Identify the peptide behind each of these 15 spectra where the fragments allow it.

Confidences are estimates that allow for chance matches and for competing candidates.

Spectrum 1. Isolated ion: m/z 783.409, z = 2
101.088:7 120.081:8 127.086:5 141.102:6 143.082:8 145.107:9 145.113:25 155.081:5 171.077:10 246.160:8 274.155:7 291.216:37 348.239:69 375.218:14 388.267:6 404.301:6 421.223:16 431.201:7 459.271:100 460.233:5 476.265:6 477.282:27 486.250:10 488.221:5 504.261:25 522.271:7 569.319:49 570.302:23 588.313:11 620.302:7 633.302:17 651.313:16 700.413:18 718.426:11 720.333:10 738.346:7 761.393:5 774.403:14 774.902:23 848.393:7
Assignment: no confident match

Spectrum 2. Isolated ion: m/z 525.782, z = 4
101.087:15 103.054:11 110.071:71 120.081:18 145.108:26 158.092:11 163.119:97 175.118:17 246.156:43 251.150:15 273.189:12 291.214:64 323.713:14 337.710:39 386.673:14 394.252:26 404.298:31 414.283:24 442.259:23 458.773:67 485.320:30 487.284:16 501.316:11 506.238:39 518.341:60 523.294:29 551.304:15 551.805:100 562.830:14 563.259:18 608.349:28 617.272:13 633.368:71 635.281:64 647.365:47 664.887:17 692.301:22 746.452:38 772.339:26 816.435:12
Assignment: (+144.10)-K(+144.10)QELEE(+57.02)ILHEMEAR
Probability correct: 0.45
Competing matches: (+144.10)-K(+144.10)QELE(+57.02)EILHEMEAR - 0.30; something else - 0.25
Labelled peaks for the first candidate: 175.12 is y1; 246.16 is y2; 506.24 is y4; 635.28 is y5; 772.34 is y6; 386.67 is y6 2+; 273.19 is b2 2+; 337.71 is b3 2+; 394.25 is b4 2+; 458.77 is b5 2+; 551.81 is b6 2+; 608.35 is b7 2+; 664.89 is b8 2+; 158.09 is y1-NH3; 617.27 is y5-H2O; 251.15 is internal LH; 110.07 is H immonium; 145.11 is intact tag

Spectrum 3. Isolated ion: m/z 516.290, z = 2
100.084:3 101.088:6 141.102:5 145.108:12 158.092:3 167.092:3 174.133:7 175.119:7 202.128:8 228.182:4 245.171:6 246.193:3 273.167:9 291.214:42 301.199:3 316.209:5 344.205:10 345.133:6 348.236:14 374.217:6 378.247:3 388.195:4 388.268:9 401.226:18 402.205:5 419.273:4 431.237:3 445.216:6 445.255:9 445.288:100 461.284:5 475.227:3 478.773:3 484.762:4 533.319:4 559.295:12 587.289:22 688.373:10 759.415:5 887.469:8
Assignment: (+144.10)-GAAGE(+57.02)PGK(+144.10)
Probability correct: 0.90
Competing matches: none in contention
Labelled peaks: 291.21 is y1; 348.24 is y2; 445.29 is y3; 688.37 is y5; 759.42 is y6; 202.13 is b1; 273.17 is b2; 344.21 is b3; 401.23 is b4; 587.29 is b5; 174.13 is a1; 245.17 is a2; 316.21 is a3; 559.30 is a5; 145.11 is intact tag

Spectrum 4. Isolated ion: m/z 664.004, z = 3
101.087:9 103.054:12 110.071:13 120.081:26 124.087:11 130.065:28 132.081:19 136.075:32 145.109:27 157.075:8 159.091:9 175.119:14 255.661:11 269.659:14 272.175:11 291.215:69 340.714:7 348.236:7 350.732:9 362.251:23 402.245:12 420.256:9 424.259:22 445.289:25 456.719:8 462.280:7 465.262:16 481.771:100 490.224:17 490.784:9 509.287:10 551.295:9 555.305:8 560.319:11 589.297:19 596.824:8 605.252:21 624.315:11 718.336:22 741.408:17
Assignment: (+144.10)-K(+144.10)TSLEDFYLDEE(+57.02)R
Probability correct: 0.40
Competing matches: (+144.10)-K(+144.10)TSLEDFYLDE(+57.02)ER - 0.35; something else - 0.25
Labelled peaks for the first candidate: 175.12 is y1; 490.22 is y3; 605.25 is y4; 718.34 is y5; 424.26 is b5 2+; 481.77 is b6 2+; 555.31 is b7 2+; 350.73 is b4-H2O 2+; 120.08 is F immonium; 136.08 is Y immonium; 145.11 is intact tag

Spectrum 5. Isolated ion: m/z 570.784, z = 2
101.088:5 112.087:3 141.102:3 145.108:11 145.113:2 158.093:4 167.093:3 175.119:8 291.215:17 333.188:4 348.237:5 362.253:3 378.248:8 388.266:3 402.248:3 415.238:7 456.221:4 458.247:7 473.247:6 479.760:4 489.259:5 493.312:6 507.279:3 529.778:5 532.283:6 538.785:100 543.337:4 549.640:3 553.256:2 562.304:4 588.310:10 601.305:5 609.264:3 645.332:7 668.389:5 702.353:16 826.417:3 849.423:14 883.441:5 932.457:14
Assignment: (+144.10)-M(+15.99)FGGPGTASR
Probability correct: 0.99
Competing matches: none in contention
Labelled peaks: 175.12 is y1; 333.19 is y3; 588.31 is y6; 645.33 is y7; 702.35 is y8; 849.42 is y9; 553.26 is b4; 158.09 is y1-NH3; 473.25 is y5-H2O; 489.26 is b4-CH4SO; 538.79 is precursor-CH4SO 2+; 112.09 is R-NH3 immonium; 145.11 is intact tag

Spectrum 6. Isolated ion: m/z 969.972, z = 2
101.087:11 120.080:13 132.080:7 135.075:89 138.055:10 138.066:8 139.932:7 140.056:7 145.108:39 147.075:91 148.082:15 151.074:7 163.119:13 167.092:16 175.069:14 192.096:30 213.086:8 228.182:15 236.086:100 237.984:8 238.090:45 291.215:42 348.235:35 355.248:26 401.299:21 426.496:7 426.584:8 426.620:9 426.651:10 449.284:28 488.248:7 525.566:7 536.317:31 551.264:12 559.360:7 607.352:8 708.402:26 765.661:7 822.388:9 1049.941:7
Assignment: (+144.10)-H(+57.02)PDEAAFFDTASTGK(+144.10)
Probability correct: 0.60
Competing matches: (+144.10)-HPD(+57.02)EAAFFDTASTGK(+144.10) - 0.10; something else - 0.30
Labelled peaks for the first candidate: 291.22 is y1; 348.24 is y2; 449.28 is y3; 536.32 is y4; 607.35 is y5; 708.40 is y6; 551.26 is b3; 822.39 is b6; 120.08 is F immonium; 145.11 is intact tag

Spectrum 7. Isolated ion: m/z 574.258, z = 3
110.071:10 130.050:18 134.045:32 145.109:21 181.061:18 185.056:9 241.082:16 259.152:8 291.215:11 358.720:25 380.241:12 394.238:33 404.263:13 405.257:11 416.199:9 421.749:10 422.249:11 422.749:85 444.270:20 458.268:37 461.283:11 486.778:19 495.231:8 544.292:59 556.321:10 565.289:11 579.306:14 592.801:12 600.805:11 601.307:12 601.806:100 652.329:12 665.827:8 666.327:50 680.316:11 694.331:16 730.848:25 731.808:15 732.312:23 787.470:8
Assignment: no reliable match

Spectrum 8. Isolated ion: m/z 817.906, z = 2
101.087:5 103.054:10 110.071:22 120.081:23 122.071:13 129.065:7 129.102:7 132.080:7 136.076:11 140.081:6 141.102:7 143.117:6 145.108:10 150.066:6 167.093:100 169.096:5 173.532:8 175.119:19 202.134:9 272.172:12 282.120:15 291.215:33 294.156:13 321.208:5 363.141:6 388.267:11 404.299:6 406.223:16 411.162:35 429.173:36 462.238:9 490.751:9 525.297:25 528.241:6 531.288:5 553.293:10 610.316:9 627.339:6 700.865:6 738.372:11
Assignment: (+144.10)-GFGFGQGAGALVH(+57.02)SE
Probability correct: 0.75
Competing matches: something else - 0.25
Labelled peaks: 429.17 is y3; 528.24 is y4; 202.13 is b1; 406.22 is b3; 553.29 is b4; 610.32 is b5; 738.37 is b6; 700.87 is b13 2+; 411.16 is y3-H2O; 321.21 is a2; 525.30 is a4; 110.07 is H immonium; 120.08 is F immonium

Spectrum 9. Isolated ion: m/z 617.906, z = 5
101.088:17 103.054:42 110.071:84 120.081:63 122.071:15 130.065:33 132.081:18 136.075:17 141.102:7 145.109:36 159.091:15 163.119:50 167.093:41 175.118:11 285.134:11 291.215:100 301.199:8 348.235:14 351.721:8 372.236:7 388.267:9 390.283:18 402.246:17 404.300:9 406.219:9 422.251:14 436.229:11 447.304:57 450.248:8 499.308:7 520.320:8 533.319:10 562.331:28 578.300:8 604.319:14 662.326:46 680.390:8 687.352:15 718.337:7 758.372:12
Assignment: (+144.10)-LFQFHFHWGSTNEHGSEHTVDGVK(+144.10) as its M+1 isotope
Probability correct: 0.90
Competing matches: none in contention
Labelled peaks: 291.22 is y1; 390.28 is y2; 447.30 is y3; 562.33 is y4; 533.32 is b3; 680.39 is b4; 758.37 is b11-NH3 2+; 285.13 is internal FH; 110.07 is H immonium; 120.08 is F immonium; 159.09 is W immonium; 145.11 is intact tag

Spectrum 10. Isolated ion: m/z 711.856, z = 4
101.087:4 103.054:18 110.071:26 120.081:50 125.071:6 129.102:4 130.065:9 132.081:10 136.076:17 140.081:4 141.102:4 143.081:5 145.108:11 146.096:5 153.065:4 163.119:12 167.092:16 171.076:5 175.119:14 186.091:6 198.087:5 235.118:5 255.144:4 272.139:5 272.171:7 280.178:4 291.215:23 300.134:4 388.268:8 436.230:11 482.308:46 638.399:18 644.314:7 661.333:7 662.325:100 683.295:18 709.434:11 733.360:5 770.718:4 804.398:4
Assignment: (+144.10)-C(+57.02)SYQPTM(+15.99)EGVHTVHVTFAGVPIPR as its M+1 isotope
Probability correct: 0.60
Competing matches: (+144.10)-C(+57.02)SYQP(+15.99)TMEGVHTVHVTFAGVPIPR as its M+1 isotope - 0.25; something else - 0.15
Labelled peaks for the first candidate: 175.12 is y1; 272.17 is y2; 482.31 is y4; 638.40 is y6; 709.43 is y7; 683.30 is b4; 255.14 is y2-NH3; 110.07 is H immonium; 120.08 is F immonium; 136.08 is Y immonium; 145.11 is intact tag

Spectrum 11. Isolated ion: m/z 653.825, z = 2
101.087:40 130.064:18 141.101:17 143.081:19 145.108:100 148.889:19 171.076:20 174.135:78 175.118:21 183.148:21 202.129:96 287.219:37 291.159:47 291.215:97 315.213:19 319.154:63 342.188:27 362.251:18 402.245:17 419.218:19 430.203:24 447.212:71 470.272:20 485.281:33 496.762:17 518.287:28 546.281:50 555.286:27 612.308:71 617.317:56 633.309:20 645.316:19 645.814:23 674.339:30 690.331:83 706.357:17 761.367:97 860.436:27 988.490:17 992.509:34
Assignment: (+144.10)-C(+71.04)QVAGWGSQR
Probability correct: 0.90
Competing matches: none in contention
Labelled peaks: 175.12 is y1; 633.31 is y5; 690.33 is y6; 761.37 is y7; 988.49 is y9; 319.15 is b1; 447.21 is b2; 546.28 is b3; 617.32 is b4; 674.34 is b5; 430.20 is y4-NH3; 291.16 is a1; 419.22 is a2; 518.29 is a3; 645.32 is precursor-NH3 2+; 145.11 is intact tag; 645.81 is precursor-NH3 2+ isotope

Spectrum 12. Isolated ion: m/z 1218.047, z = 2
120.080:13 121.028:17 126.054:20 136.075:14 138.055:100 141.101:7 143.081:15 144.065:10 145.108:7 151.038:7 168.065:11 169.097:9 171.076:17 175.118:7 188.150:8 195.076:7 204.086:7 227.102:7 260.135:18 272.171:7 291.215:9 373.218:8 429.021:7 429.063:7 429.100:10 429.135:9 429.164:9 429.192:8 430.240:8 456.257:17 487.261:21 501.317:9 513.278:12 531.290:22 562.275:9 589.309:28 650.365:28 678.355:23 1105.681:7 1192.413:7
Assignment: (+144.10)-DLTGFPGPLNDQDN(+0.98)EDC(+57.02)INR
Probability correct: 0.40
Competing matches: (+144.10)-DLTGFPGPLN(+0.98)DQDNEDC(+57.02)INR - 0.20; (+144.10)-DLTGFPGPLNDQ(+0.98)DNEDC(+57.02)INR - 0.15; something else - 0.25
Labelled peaks for the first candidate: 175.12 is y1; 562.28 is y4; 260.14 is b1; 373.22 is b2; 531.29 is b4; 678.36 is b5; 456.26 is b3-H2O; 513.28 is b4-H2O; 650.37 is a5; 120.08 is F immonium; 145.11 is intact tag

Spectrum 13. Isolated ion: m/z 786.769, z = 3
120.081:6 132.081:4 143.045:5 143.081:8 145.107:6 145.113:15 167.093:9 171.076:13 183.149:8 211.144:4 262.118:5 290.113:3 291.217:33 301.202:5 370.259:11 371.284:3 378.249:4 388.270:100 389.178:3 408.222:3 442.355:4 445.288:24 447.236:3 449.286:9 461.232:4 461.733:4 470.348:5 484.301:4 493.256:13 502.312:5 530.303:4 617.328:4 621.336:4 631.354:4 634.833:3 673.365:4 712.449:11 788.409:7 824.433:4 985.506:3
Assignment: (+144.10)-TATRGPSGSASSRPGVSATPPK(+144.10) as its M+1 isotope
Probability correct: 0.35
Competing matches: something else - 0.65
Labelled peaks: 291.22 is y1; 388.27 is y2; 631.35 is b5; 408.22 is b7 2+; 985.51 is b20 2+; 145.11 is intact tag

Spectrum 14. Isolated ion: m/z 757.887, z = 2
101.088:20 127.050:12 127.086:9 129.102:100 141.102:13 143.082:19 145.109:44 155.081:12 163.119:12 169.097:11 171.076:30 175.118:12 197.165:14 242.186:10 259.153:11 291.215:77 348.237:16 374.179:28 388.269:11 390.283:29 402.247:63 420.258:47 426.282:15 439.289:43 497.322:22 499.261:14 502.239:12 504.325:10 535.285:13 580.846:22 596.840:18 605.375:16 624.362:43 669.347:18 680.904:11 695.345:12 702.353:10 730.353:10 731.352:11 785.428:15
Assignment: (+144.10)-NN(+0.98)QIDHIDEK(+144.10)
Probability correct: 0.98
Competing matches: none in contention
Labelled peaks: 291.22 is y1; 420.26 is y2; 535.29 is y3; 785.43 is y5; 259.15 is b1; 374.18 is b2; 502.24 is b3; 730.35 is b5; 402.25 is y2-H2O; 702.35 is a5; 145.11 is intact tag

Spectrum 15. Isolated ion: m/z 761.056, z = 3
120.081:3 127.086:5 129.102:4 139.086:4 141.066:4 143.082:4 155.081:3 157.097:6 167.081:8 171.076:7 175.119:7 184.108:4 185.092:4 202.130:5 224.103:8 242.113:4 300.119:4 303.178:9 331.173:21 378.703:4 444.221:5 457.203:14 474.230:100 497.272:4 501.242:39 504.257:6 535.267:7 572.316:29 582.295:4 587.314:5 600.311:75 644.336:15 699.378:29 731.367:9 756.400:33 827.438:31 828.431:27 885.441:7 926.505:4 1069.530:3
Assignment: (+144.10)-GEP(+15.99)GVVGAVGTAGPSGPSGLP(+15.99)GER
Probability correct: 0.75
Competing matches: something else - 0.25
Labelled peaks: 175.12 is y1; 474.23 is y4; 587.31 is y5; 644.34 is y6; 731.37 is y7; 885.44 is y9; 1069.53 is y11; 535.27 is y11 2+; 202.13 is b1; 331.17 is b2; 444.22 is b3; 501.24 is b4; 600.31 is b5; 699.38 is b6; 756.40 is b7; 827.44 is b8; 926.51 is b9; 457.20 is y4-NH3; 582.30 is b5-H2O; 303.18 is a2; 572.32 is a5; 127.09 is internal GP-CO; 129.10 is internal GV-CO; 143.08 is internal P(+15.99)G-CO; 155.08 is internal GP; 157.10 is internal GV; 167.08 is internal PS-H2O; 171.08 is internal P(+15.99)G; 185.09 is internal PS; 224.10 is internal GPS-H2O; 242.11 is internal GPS; 300.12 is internal EP(+15.99)G; 497.27 is internal P(+15.99)GVVGA

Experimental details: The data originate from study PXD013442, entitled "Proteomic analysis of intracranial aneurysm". The biological material was derived from Homo sapiens. Sample conditions: material: brain vessel tissue; groups in itraq mix: control and three intracranial aneurysm subgroups (pooled). Digestion of the proteins employed trypsin. Data were collected with HCD fragmentation on LTQ Orbitrap.